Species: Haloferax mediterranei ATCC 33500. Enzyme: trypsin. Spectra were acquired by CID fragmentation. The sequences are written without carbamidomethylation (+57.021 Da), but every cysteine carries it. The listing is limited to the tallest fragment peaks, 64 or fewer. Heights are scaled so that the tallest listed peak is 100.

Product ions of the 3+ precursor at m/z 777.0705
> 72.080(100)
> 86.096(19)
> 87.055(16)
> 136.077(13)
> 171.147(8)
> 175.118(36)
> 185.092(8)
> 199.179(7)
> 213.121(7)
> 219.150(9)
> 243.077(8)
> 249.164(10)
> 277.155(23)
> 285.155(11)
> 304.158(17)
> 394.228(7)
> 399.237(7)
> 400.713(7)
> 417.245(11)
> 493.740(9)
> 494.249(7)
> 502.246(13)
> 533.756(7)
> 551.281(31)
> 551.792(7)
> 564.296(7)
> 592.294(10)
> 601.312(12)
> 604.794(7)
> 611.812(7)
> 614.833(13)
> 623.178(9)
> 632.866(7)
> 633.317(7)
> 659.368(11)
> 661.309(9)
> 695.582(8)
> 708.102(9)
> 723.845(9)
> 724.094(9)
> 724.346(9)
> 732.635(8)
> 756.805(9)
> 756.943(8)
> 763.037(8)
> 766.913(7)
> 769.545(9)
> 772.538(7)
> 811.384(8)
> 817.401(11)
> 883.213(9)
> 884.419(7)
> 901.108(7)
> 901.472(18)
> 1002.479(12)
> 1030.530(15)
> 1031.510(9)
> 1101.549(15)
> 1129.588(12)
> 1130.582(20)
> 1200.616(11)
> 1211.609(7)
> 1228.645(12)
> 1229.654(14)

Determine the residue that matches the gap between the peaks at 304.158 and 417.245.
Taking the difference yields 113.087, in agreement with leucine or isoleucine (L/I), residue mass 113.084.

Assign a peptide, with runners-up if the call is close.
YLLSDPGANAVVVENQELLER [0.99]

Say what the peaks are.
- immonium V, 72.080
- immonium L/I, 86.096
- immonium N, 87.055
- immonium Y, 136.077
- y1, 175.118
- a2, 249.164
- b2, 277.155
- int(NAV), 285.155
- y2, 304.158
- y3-H2O, 399.237
- y3, 417.245
- a5, 564.296
- b5, 592.294
- y10(2+), 614.833
- y5, 659.368
- b8, 817.401
- y7, 901.472
- b10, 1002.479
- y8, 1030.530
- b11, 1101.549
- y9, 1129.588
- b12, 1200.616
- y10-NH3, 1211.609
- y10, 1228.645
- y10 M+1, 1229.654

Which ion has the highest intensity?
The signal at m/z 72.080 is annotated immonium V: the immonium ion of valine.

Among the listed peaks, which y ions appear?
y1, y2, y3, y5, y7, y8, y9 and y10.

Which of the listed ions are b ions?
b2, b5, b8, b10, b11 and b12.